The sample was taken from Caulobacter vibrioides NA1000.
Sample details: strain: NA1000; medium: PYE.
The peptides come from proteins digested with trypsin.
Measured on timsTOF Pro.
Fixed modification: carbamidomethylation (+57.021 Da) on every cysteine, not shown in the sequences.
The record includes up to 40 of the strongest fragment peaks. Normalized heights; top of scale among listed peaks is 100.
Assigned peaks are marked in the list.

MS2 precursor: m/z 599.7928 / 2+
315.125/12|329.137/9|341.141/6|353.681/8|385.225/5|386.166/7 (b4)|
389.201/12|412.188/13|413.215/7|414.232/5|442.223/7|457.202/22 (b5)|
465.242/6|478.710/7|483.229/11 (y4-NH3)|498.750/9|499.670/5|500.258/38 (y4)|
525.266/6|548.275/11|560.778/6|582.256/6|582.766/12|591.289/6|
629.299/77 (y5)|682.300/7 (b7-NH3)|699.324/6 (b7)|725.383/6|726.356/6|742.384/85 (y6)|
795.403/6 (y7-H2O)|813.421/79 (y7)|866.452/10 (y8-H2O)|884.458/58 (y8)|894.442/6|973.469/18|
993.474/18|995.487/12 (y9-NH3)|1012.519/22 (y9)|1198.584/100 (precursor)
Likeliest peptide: DAQAALQ[+0.9840]STHR
Match confidence: 99%
Modified residues: deamidation on Q7 | Formula: C48H79N17O19 | Monoisotopic mass: 1197.5738 Da | Mass error: -2.3 ppm | Backbone bonds with an ion: 6 of 10 | Source protein: Dihydroorotase (CCNA_00392, A0A0H3C5S1) | Position in protein: 208-218 | Protein's organism: Caulobacter vibrioides